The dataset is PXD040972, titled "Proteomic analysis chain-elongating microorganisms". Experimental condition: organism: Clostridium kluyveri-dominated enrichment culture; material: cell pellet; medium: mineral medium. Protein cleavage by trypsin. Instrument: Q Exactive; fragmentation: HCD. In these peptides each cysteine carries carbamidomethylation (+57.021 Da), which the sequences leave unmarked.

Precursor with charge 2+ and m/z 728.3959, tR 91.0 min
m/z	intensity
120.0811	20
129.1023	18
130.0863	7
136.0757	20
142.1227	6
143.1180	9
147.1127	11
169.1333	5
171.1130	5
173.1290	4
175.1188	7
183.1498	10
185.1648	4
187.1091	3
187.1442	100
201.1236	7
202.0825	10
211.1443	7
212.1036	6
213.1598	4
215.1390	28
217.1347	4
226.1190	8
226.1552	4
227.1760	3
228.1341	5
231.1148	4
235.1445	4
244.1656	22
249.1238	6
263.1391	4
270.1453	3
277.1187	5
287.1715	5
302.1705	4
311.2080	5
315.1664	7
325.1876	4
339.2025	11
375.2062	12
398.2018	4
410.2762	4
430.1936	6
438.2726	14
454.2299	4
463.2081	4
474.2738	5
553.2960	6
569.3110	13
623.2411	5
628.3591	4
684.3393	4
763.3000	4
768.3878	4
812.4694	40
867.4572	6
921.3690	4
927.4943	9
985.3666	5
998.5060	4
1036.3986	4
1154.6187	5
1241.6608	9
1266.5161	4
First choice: TLSGGLDPGALVMPK (prob. 0.99)
PTMs: none
Chemical formula: C64H110N16O20S
Monoisotopic mass: 1454.7803 Da
Precursor mass error: -2.1 ppm
Cleavages seen: 8 of 14
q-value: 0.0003
Measured neutral mass: 1454.777 Da
Stretches of unproven order: T1-L2, G4-L6, P8-L11
Fragment matches: 129.1023 is y1-H2O | 130.0863 is y1-NH3 | 143.1180 is int GL-CO | 147.1127 is y1 | 171.1130 is int GL | 173.1290 is int LS-CO | 185.1648 is int LV-CO | 187.1442 is a2 | 201.1236 is int LS | 202.0825 is int SGG | 213.1598 is int LV | 215.1390 is b2 | 226.1190 is int PGA | 226.1552 is y2-H2O | 228.1341 is int GGL | 231.1148 is int VM | 244.1656 is y2 | 302.1705 is b3 | 315.1664 is int LSGG | 339.2025 is int PGAL | 375.2062 is y3 | 398.2018 is b5-H2O | 438.2726 is int PGALV | 474.2738 is y4 | 569.3110 is int PGALVM | 812.4694 is y8 | 927.4943 is y9 | 1154.6187 is y12 | 1241.6608 is y13